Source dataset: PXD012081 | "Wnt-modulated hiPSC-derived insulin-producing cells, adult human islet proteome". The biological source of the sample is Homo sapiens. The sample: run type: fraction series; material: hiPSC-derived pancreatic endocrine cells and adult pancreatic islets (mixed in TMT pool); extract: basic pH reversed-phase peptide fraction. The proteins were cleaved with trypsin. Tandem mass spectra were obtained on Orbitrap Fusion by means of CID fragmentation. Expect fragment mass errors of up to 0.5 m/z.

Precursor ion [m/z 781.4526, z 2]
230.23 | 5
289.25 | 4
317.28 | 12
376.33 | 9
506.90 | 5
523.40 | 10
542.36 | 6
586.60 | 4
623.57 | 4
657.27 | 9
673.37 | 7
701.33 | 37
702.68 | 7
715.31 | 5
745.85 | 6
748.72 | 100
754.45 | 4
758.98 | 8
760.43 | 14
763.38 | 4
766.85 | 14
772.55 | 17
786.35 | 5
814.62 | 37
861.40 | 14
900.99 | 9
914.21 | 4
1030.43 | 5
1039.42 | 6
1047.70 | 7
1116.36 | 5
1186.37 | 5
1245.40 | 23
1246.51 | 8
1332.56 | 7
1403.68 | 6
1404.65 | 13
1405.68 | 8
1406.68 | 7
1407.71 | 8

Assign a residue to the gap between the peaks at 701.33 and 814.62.
The observed gap, 113.29, agrees with the residue mass of leucine or isoleucine (L/I), 113.08.

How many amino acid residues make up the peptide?
The peptide has 10 residues.

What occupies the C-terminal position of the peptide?
Lysine, written K.

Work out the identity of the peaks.
| m/z | ion |
|---|---|
| 376.33 | y1 +K(tmt) |
| 523.40 | y2 +F |
| 748.72 | y4 +PQ |
| 861.40 | y5 +I |
| 1047.70 | y7 +GE |
| 623.57 | y9^2+ +PT |
| 317.28 | b1 +(tmt)-S |
| 701.33 | b5 |
| 814.62 | b6 +I |
| 1039.42 | b8 +PQ |
| 289.25 | a1 |
| 673.37 | a5 |
| 772.55 | prec-H2O^2+ |

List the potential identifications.
(tmt)-SPTGEIPQFK(tmt) (prob. 99%)

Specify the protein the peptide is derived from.
Disco-interacting protein 2 homolog C (DIP2C, Q9Y2E4), residues 452 to 461.

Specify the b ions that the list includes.
b1, b5, b6 and b8.

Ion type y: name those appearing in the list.
y1, y2, y4, y5, y7 and y9.

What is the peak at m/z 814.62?
The peak at m/z 814.62 is assigned to b6, which represents the first 6 residues (SPTGEI), charge 1+.